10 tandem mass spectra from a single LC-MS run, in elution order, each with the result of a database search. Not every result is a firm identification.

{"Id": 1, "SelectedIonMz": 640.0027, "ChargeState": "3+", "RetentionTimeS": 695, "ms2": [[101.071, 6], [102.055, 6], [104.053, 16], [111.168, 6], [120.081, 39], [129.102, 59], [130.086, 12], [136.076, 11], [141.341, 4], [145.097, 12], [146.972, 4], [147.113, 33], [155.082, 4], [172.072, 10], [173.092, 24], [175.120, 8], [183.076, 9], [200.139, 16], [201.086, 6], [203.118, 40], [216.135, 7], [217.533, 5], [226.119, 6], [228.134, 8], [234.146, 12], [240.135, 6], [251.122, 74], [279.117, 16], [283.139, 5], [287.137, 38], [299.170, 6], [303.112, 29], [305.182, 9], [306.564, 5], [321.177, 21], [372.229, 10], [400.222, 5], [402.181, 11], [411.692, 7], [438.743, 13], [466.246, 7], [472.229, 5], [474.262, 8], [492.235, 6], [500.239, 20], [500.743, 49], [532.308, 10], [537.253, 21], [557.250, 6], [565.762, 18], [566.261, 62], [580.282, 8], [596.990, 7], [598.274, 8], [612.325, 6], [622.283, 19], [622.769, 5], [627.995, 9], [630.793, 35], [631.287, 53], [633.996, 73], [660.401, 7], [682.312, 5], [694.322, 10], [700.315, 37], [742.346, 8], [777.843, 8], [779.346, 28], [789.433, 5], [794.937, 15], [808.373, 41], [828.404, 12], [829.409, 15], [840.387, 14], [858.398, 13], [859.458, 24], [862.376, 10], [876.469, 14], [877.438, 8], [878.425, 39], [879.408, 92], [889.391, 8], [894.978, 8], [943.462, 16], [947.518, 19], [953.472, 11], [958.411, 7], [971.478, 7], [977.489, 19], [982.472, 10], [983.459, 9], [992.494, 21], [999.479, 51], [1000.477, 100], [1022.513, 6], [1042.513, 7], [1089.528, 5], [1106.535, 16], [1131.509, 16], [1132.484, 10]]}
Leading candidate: EAEAERTAIASEKVQSAK (confident, 99%)
Explained peaks: immonium Q at 101.071, a1 at 102.055, y1-H2O at 129.102, y1-NH3 at 130.086, y1 at 147.113, a2 at 173.092, b2-H2O at 183.076, y2-H2O at 200.139, b2 at 201.086, y3 at 305.182, y8++ at 438.743, y9++ at 474.262, y5 at 532.308, y17+++ at 596.990, p-H2O+++ at 633.996, y6 at 660.401, y15++ at 794.937, b8-H2O at 840.387, b8 at 858.398, y16++ at 859.458, y8 at 876.469, b17-H2O++ at 877.438, y17++ at 894.978, y9 at 947.518, b9-H2O at 953.472, b9 at 971.478, b10 at 1042.513
Probable co-eluting peptide: TANIANNNYQR, charge 2, m/z 639.82; its peaks: y1 at 175.120, b3 at 287.137, b4 at 400.222, y4 at 580.282, y5 at 694.322, y6 at 808.373, y7 at 879.408, y8 at 992.494, y9 at 1106.535

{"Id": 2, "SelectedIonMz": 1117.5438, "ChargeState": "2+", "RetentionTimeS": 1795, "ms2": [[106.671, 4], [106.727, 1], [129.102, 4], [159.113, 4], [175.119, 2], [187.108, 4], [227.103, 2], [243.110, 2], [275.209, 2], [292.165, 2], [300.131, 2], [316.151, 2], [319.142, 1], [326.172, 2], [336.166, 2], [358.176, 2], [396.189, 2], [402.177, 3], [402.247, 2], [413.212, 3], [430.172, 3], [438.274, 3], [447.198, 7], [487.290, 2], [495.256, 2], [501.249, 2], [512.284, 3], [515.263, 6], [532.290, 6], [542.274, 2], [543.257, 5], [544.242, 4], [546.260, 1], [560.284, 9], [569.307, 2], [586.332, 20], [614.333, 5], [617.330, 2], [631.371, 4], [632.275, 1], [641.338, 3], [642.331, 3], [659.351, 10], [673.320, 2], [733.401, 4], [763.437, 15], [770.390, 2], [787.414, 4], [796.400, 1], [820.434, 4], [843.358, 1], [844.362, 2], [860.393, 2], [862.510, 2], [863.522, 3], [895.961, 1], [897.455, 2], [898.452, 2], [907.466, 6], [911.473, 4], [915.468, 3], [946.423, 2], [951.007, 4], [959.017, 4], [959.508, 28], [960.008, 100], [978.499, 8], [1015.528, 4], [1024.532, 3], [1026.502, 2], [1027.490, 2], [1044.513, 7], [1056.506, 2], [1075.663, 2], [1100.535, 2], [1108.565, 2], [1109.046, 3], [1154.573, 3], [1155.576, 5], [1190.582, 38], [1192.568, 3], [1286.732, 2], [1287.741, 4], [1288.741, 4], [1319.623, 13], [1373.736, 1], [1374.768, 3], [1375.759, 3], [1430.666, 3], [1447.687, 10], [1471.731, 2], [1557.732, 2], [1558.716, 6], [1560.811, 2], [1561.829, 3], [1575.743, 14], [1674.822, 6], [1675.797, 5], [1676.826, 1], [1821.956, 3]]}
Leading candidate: FGGGQLVQQEPDASSFPSGGIR (confident, 99%)
Explained peaks: y1 at 175.119, internal GGQ at 243.110, internal GGGQ at 300.131, b4 at 319.142, y4 at 402.247, b5-NH3 at 430.172, b5 at 447.198, a6 at 532.290, b6-H2O at 542.274, b6-NH3 at 543.257, b6 at 560.284, y6-NH3 at 569.307, y6 at 586.332, b7-H2O at 641.338, b7-NH3 at 642.331, b7 at 659.351, y7 at 733.401, b8-NH3 at 770.390, b8 at 787.414, y8 at 820.434, b9-H2O at 897.455, b9-NH3 at 898.452, y9 at 907.466, b9 at 915.468, y10 at 978.499, b10-H2O at 1026.502, b10-NH3 at 1027.490, b10 at 1044.513, p-NH3++ at 1109.046, y12 at 1190.582, y13 at 1319.623, y14-NH3 at 1430.666, y14 at 1447.687, y15-H2O at 1557.732, y15-NH3 at 1558.716, y15 at 1575.743, y16 at 1674.822
Probable co-eluting peptide: SVEPPYGESPDVIVPEVYKK, charge 2, m/z 1116.58; its peaks: b2 at 187.108, y2 at 275.209, b3 at 316.151, y3 at 438.274, b6 at 673.320, y6 at 763.437, y7 at 862.510, b9 at 946.423, y11 at 1286.732

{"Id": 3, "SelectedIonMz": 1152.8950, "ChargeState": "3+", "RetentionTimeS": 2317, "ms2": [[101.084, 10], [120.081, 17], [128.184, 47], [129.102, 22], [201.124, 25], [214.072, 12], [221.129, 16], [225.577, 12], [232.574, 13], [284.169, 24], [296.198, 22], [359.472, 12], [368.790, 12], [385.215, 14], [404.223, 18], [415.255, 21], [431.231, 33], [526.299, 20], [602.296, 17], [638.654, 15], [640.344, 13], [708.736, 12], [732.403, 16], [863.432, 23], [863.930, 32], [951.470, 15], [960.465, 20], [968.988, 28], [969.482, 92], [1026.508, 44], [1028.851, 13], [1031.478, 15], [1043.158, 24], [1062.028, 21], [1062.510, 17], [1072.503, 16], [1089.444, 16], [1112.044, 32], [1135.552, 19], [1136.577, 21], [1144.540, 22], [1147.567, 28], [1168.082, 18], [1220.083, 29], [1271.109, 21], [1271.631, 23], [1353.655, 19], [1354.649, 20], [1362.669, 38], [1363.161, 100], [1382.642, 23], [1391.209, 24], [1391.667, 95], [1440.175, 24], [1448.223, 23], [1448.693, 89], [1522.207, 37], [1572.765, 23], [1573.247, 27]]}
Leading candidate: LSITFNGPSTSETANPNPFSDYRLDVTFTHK (fairly confident, 90%)
Explained peaks: immonium F at 120.081, y1-H2O at 129.102, b2 at 201.124, y2 at 284.169, b3-H2O at 296.198, y3 at 385.215, b4 at 415.255, y10++ at 640.344, y6 at 732.403, y14++ at 863.432, y14++ isotope at 863.930, y16-NH3++ at 960.465, y16++ at 968.988, y19++ at 1112.044, y21++ at 1220.083, y24-H2O++ at 1353.655, b25-NH3++ at 1354.649, y24++ at 1362.669, b25++ at 1363.161, y25-NH3++ at 1382.642

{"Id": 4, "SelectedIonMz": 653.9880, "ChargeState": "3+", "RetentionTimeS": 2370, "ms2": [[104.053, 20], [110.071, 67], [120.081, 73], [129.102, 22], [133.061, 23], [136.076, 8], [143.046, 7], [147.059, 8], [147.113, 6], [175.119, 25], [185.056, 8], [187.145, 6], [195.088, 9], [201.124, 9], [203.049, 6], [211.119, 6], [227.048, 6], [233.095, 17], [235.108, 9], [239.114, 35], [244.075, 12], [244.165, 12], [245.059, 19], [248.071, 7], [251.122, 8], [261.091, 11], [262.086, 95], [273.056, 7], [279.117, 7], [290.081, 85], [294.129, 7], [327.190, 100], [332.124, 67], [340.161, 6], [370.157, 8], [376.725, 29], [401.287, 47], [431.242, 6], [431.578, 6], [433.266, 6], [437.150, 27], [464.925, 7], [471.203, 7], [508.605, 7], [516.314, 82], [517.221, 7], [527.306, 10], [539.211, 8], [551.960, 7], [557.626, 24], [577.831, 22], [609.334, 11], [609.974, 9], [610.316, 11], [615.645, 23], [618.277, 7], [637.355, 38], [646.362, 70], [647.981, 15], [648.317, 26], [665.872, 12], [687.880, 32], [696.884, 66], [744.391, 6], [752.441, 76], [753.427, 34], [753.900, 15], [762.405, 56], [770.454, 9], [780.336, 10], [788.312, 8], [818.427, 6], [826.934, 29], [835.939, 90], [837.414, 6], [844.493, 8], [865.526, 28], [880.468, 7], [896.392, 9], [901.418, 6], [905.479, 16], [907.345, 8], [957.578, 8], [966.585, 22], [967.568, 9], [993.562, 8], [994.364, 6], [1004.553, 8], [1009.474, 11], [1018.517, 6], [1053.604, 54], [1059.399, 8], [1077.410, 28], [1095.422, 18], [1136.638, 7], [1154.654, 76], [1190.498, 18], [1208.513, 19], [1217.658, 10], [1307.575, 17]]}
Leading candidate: DC[+71.0371]FMTHTSTLVHDLLR (fairly confident, 90%)
Explained peaks: immonium M at 104.053, immonium H at 110.071, immonium F at 120.081, y1 at 175.119, internal TH-CO at 211.119, internal MT at 233.095, internal TH at 239.114, internal FM-CO at 251.122, a2 at 262.086, internal FM at 279.117, b2 at 290.081, y5++ at 327.190, internal THT at 340.161, internal MTH at 370.157, y6++ at 376.725, y3 at 401.287, y7++ at 433.266, b3 at 437.150, internal MTHT at 471.203, y13+++ at 508.605, y4 at 516.314, internal FMTH at 517.221, y9++ at 527.306, b9-H2O++ at 539.211, y14+++ at 557.626, y10++ at 577.831, y15+++ at 615.645, y11-H2O++ at 637.355, y11++ at 646.362, p-H2O+++ at 647.981, p-NH3+++ at 648.317, y12-H2O++ at 687.880, y12++ at 696.884, y6 at 752.441, y13++ at 762.405, b13++ at 780.336, y14-H2O++ at 826.934, y14++ at 835.939, y7 at 865.526, b7 at 907.345, y9 at 1053.604, b9-H2O at 1077.410, b9 at 1095.422, y10-H2O at 1136.638, y10 at 1154.654, b10-H2O at 1190.498, b10 at 1208.513, b11 at 1307.575

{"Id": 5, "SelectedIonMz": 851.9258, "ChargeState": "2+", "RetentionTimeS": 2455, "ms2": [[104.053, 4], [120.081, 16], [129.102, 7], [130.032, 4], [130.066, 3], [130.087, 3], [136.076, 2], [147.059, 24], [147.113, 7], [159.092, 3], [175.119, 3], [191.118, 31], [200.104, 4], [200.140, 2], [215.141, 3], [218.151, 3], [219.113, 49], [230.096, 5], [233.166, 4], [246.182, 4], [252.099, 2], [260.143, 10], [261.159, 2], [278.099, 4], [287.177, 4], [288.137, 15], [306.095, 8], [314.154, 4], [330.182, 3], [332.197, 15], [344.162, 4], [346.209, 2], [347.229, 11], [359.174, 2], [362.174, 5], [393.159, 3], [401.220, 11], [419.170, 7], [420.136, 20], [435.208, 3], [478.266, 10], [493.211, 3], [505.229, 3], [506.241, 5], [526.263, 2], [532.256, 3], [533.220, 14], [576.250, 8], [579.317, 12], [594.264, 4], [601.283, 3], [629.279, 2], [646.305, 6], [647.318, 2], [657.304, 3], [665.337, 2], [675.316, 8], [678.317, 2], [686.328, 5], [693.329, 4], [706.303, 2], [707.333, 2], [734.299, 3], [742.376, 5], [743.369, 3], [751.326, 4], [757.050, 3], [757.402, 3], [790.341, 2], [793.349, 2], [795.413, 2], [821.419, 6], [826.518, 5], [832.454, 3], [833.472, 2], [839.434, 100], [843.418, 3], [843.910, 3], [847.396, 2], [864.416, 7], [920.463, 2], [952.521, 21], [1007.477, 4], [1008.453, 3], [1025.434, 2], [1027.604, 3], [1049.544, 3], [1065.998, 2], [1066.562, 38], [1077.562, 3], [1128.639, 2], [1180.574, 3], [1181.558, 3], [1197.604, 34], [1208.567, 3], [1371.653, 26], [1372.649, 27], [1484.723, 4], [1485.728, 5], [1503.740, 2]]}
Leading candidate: AFIC[+71.0371]MNLPYTMTVK (fairly confident, 90%)
Explained peaks: immonium M at 104.053, immonium F at 120.081, y1-H2O at 129.102, y1-NH3 at 130.087, immonium Y at 136.076, y1 at 147.113, a2 at 191.118, b2 at 219.113, internal FI-CO at 233.166, y2 at 246.182, internal IC[+71.0371]-CO at 260.143, internal FI at 261.159, internal C[+71.0371]M-CO at 278.099, internal IC[+71.0371] at 288.137, internal C[+71.0371]M at 306.095, b3 at 332.197, internal PYT-H2O at 344.162, y3 at 347.229, internal MNL at 359.174, internal PYT at 362.174, internal C[+71.0371]MN at 420.136, internal FIC[+71.0371] at 435.208, y4 at 478.266, internal PYTM at 493.211, b4 at 506.241, internal IC[+71.0371]MN at 533.220, y5 at 579.317, y11++ at 686.328, internal PYTMTV at 693.329, b6-NH3 at 734.299, y6 at 742.376, b6 at 751.326, y7-H2O at 821.419, y7 at 839.434, p-NH3++ at 843.418, b7 at 864.416, y8 at 952.521, y9-NH3 at 1049.544, y9 at 1066.562, y10-NH3 at 1180.574, y10 at 1197.604, y11 at 1371.653, y11 isotope at 1372.649, y12 at 1484.723, y12 isotope at 1485.728

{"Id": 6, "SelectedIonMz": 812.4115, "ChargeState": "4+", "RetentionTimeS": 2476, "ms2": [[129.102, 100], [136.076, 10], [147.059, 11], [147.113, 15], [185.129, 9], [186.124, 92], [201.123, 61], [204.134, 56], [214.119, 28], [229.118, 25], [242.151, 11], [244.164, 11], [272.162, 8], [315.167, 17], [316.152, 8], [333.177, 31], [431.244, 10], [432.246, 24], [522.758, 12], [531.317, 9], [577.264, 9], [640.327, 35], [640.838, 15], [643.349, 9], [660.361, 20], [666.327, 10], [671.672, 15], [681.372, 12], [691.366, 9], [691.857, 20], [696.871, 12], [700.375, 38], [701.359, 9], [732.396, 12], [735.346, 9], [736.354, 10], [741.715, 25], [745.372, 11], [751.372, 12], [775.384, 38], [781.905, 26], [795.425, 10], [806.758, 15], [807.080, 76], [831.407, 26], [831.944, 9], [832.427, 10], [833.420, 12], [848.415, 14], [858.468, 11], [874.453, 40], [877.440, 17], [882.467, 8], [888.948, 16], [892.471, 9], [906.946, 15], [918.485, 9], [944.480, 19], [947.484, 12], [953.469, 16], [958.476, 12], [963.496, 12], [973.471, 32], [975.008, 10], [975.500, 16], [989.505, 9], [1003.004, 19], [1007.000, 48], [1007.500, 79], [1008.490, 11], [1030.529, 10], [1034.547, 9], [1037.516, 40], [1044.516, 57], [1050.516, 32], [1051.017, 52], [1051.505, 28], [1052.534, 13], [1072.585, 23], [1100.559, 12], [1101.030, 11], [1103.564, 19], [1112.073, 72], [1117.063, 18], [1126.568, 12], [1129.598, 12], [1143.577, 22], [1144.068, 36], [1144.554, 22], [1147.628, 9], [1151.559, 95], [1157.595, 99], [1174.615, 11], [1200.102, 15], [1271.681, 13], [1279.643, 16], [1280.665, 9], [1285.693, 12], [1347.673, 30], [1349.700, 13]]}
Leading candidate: DLSNFSAILSVSPYYNKPTQEGIYQHFK (fairly confident, 90%)
Explained peaks: y1-H2O at 129.102, immonium Y at 136.076, y1 at 147.113, a2 at 201.123, b2 at 229.118, b3 at 316.152, y3 at 431.244, b5 at 577.264, y16+++ at 671.672, b8 at 848.415, y7 at 892.471, b9-NH3 at 944.480, y15++ at 958.476, y16++ at 1007.000, y16++ isotope at 1007.500, b10-H2O at 1030.529, y27+++ at 1044.516, y17++ at 1050.516, y17++ isotope at 1051.017, b11-H2O at 1129.598, y19++ at 1143.577, y19++ isotope at 1144.068, y20++ at 1200.102, y11 at 1347.673

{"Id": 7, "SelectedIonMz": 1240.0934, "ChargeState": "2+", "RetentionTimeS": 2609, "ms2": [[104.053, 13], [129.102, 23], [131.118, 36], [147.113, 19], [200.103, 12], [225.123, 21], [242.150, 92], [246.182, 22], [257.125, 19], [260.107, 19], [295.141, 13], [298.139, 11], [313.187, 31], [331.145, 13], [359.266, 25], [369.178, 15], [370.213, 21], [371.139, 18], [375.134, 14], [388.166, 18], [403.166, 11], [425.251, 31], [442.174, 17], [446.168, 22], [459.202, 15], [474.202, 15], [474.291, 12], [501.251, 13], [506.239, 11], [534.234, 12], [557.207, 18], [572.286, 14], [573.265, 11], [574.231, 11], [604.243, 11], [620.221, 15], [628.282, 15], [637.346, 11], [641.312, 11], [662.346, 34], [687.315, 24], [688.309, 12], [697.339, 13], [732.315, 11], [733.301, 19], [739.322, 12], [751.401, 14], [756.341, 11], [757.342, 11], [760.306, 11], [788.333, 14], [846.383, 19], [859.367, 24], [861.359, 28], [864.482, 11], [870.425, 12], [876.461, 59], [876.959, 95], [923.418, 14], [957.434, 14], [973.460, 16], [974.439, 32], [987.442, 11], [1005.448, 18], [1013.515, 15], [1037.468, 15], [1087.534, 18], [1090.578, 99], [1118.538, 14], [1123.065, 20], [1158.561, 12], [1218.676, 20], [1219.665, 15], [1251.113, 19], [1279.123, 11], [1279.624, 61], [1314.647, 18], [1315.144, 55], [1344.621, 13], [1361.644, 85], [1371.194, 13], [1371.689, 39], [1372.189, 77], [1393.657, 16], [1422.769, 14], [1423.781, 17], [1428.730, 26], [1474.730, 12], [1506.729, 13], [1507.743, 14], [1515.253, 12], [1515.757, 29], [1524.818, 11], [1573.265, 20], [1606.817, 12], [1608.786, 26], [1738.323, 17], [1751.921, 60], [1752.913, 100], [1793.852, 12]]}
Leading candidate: LGESDALGDFLPNLNGSTNGSWSK (fairly confident, 90%)
Explained peaks: y1-H2O at 129.102, y1 at 147.113, b4-H2O at 369.178, y9 at 923.418, b10-H2O at 987.442, b10 at 1005.448, y10 at 1037.468, b11 at 1118.538, y13-NH3 at 1344.621, y13 at 1361.644, y14 at 1474.730, y17 at 1793.852

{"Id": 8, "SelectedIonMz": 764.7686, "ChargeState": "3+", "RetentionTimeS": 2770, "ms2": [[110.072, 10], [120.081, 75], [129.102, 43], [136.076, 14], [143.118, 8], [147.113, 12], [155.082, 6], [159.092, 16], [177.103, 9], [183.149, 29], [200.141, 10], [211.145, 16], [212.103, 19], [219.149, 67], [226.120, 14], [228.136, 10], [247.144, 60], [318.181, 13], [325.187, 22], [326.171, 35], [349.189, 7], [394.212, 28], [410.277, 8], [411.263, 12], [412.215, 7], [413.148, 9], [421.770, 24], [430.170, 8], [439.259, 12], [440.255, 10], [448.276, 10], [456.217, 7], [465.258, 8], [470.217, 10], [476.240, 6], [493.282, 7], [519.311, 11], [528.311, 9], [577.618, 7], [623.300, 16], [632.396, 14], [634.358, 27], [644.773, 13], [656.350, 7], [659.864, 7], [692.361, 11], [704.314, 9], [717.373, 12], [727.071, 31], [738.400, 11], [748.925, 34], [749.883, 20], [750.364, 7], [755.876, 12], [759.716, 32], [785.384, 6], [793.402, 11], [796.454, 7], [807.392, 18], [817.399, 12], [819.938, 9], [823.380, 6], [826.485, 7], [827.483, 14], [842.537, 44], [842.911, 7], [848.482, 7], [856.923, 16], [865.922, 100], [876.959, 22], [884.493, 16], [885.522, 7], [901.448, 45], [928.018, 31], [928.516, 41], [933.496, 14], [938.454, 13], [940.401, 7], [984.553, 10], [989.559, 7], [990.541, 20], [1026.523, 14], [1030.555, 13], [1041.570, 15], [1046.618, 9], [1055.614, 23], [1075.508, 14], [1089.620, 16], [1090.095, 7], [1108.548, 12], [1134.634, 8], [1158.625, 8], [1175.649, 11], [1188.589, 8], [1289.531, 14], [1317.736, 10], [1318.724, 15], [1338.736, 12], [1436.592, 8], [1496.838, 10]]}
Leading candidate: LPNISASIPQLKEAIAELQEK (fairly confident, 90%)
Explained peaks: y1-H2O at 129.102, y1 at 147.113, a2 at 183.149, b2 at 211.145, b3 at 325.187, y6 at 717.373, y20+++ at 727.071, y13++ at 748.925, b8 at 796.454, y16++ at 884.493, y17++ at 928.018, y17++ isotope at 928.516, y18++ at 984.553, y9 at 1030.555, y19++ at 1041.570, y20++ at 1090.095, b11 at 1134.634, y10 at 1158.625, y13 at 1496.838
Probable co-eluting peptide: QDWINYHYEGFPLIASLTK, charge 3, m/z 765.72; its peaks: b3 at 430.170, y4 at 448.276, y5 at 519.311, y6 at 632.396, y8 at 842.537, y10 at 1046.618, y12 at 1338.736

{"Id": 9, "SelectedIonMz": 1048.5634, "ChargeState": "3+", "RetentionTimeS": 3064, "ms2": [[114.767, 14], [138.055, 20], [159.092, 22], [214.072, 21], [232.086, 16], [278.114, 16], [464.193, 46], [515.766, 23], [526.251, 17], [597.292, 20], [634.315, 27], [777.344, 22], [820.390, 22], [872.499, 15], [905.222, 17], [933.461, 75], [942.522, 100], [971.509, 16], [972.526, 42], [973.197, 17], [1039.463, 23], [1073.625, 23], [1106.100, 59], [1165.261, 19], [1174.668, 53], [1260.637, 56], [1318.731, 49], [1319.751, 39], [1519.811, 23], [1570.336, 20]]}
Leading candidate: EAVKDYNIPMVPGIEEAITDVDLATKIAK (tentative, 60%)
Explained peaks: internal YN at 278.114, b9++ at 515.766, b5-NH3 at 526.251, internal PGIEEA at 597.292, b7 at 820.390, b8 at 933.461, y18++ at 942.522, y10 at 1073.625, y21++ at 1106.100, y11 at 1174.668, b11 at 1260.637

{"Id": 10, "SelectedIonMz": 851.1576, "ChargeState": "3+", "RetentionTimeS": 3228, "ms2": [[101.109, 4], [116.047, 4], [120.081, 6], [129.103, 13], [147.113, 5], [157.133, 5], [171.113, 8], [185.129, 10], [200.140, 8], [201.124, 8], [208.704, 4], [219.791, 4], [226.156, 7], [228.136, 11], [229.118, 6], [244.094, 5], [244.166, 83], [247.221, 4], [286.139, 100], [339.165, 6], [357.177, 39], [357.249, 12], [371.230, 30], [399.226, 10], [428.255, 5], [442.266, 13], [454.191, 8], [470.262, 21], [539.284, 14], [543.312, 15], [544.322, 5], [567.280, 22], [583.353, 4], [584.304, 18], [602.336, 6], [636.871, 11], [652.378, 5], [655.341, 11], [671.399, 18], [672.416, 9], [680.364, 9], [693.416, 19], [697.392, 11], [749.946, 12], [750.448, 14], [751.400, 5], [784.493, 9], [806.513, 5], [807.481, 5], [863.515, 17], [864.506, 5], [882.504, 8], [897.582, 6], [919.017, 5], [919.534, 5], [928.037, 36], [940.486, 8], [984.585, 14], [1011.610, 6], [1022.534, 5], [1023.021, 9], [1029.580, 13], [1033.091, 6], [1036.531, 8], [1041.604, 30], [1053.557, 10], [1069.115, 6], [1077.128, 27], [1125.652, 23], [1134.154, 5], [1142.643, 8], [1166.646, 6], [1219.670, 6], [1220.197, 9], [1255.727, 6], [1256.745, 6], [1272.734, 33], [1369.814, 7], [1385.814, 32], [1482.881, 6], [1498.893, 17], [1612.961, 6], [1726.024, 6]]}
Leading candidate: LGDLANLENLILFNNLIKGEIPK (confident, 99%)
Explained peaks: immonium K at 101.109, immonium F at 120.081, y1-H2O at 129.103, y1 at 147.113, internal LA-CO at 157.133, b2 at 171.113, internal LA at 185.129, internal NL-CO at 200.140, internal DL-CO at 201.124, y2-H2O at 226.156, internal NL at 228.136, internal DL at 229.118, internal EN at 244.094, y2 at 244.166, b3 at 286.139, internal NLE-H2O at 339.165, internal NLE at 357.177, y3 at 357.249, a4 at 371.230, b4 at 399.226, a5 at 442.266, b5 at 470.262, y5 at 543.312, b6-NH3 at 567.280, b6 at 584.304, y11++ at 636.871, y6 at 671.399, b7-NH3 at 680.364, y12++ at 693.416, b7 at 697.392, y13++ at 749.946, y13++ isotope at 750.448, y7 at 784.493, y15++ at 863.515, y8 at 897.582, y16-H2O++ at 919.017, y16-NH3++ at 919.534, y16++ at 928.037, b9 at 940.486, y17++ at 984.585, y9 at 1011.610, y18-NH3++ at 1033.091, b10-NH3 at 1036.531, y18++ at 1041.604, b10 at 1053.557, y19++ at 1077.128, y10 at 1125.652, b11 at 1166.646, y22++ at 1219.670, y11-NH3 at 1255.727, y11 at 1272.734, y12 at 1385.814, y13 at 1498.893, y15 at 1726.024

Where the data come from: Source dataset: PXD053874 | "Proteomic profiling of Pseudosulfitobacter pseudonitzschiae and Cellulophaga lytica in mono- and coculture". Species listed for the study: Cellulophaga lytica and Pseudosulfitobacter pseudonitzschiae. Conditions of this sample: material: cells from agar colonies; medium: RMAR agar (1.2% agar). The enzyme used for digestion was trypsin. Instrument used: Orbitrap Exploris 480. Fragmentation used: HCD.